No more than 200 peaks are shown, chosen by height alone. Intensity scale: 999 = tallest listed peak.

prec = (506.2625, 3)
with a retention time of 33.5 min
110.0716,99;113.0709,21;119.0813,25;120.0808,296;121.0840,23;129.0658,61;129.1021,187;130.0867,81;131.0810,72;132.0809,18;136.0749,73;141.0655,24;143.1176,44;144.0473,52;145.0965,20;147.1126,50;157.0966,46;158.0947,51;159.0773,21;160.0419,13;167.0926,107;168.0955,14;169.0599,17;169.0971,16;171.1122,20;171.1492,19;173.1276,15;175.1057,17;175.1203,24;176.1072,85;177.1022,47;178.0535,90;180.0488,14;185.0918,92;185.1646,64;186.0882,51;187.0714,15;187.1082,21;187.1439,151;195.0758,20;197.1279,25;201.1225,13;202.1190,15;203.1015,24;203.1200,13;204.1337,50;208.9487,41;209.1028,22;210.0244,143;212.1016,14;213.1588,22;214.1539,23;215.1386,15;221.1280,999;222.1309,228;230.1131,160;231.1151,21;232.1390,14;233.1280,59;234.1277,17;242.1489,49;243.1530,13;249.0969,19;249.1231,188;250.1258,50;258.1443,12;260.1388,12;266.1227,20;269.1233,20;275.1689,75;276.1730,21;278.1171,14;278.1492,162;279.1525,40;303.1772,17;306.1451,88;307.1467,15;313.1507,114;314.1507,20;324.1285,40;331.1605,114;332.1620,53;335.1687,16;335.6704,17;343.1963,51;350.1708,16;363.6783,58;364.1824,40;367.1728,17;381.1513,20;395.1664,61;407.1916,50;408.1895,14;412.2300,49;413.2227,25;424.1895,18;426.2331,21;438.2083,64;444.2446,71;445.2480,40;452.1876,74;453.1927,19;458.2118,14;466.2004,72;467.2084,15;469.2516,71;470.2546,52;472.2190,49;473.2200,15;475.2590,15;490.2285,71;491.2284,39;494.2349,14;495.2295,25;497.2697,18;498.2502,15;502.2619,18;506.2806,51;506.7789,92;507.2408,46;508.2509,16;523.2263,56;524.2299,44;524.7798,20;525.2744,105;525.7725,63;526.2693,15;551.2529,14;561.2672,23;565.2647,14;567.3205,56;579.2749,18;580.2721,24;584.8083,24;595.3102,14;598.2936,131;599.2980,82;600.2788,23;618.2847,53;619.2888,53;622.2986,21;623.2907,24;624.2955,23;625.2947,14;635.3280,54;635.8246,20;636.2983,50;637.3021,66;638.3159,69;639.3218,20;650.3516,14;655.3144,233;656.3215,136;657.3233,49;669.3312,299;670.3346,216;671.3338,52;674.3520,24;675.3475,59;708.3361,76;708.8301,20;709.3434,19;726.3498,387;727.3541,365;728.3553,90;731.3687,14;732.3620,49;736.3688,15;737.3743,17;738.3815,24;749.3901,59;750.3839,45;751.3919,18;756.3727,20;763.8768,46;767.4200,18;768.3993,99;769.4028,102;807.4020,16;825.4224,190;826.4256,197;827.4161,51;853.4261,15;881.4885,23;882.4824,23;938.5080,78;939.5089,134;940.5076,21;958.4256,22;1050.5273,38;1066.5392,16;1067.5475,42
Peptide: TFTTQLVAGEH[Carbamidomethyl]AGK
Assignment confidence: 45%
Next best: TFTTQLVAGE[Carbamidomethyl]HAGK - 30%; [Carbamidomethyl]-TFTTQLVAGEHAGK - 15%
Fragment ions (best match): 110.0716 = Imm-H, 120.0808 = Imm-F, 121.0840 = Imm-F+i, 129.0658 = int. AG, 129.1021 = y1-H2O, 130.0867 = y1-NH3, 143.1176 = int. VA-CO, 147.1126 = y1, 159.0773 = int. GE-CO, 169.0599 = int. GE-H2O, 171.1122 = int. VA, 175.1057 = int. TT-CO, 185.0918 = int. TT-H2O, 185.1646 = int. LV-CO, 187.0714 = int. GE, 187.1082 = y2-NH3, 202.1190 = int. TQ-CO, 203.1015 = int. TT, 204.1337 = y2, 212.1016 = int. TQ-H2O, 213.1588 = int. LV, 214.1539 = int. QL-CO, 221.1280 = a2, 222.1309 = a2+i, 230.1131 = int. TQ, 231.1151 = int. TQ+i, 242.1489 = int. QL, 243.1530 = int. QL+i, 249.1231 = b2, 250.1258 = b2+i, 258.1443 = y3-NH3, 266.1227 = int. H[Carbamidomethyl]A, 275.1689 = y3, 276.1730 = y3+i, 313.1507 = int. TTQ-H2O, 314.1507 = int. TTQ-H2O+i, 324.1285 = int. EH[Carbamidomethyl], 331.1605 = int. TTQ, 332.1620 = int. TTQ+i, 343.1963 = int. TQL, 350.1708 = b3, 363.6783 = y7²⁺, 364.1824 = y7²⁺+i, 381.1513 = int. GEH[Carbamidomethyl], 395.1664 = int. EH[Carbamidomethyl]A, 444.2446 = int. TTQL, 445.2480 = int. TTQL+i, 452.1876 = int. AGEH[Carbamidomethyl], 453.1927 = int. AGEH[Carbamidomethyl]+i, 469.2516 = y4, 524.7798 = y10-H2O²⁺, 525.2744 = y10-NH3²⁺, 525.7725 = y10-NH3²⁺+i, 526.2693 = y10-NH3²⁺+2i, 561.2672 = b5-H2O, 579.2749 = b5, 598.2936 = y5, 599.2980 = y5+i, 637.3021 = y6-H2O, 655.3144 = y6, 656.3215 = y6+i, 657.3233 = y6+2i, 674.3520 = b6-H2O, 708.3361 = y7-H2O, 709.3434 = y7-H2O+i, 726.3498 = y7, 727.3541 = y7+i, 728.3553 = y7+2i, 807.4020 = y8-H2O, 825.4224 = y8, 826.4256 = y8+i, 938.5080 = y9

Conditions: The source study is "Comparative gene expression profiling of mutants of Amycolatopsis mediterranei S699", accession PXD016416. Species sampled: Amycolatopsis mediterranei S699. Experimental condition: material: cells. Proteins were cut into peptides with trypsin. Acquired on Q Exactive.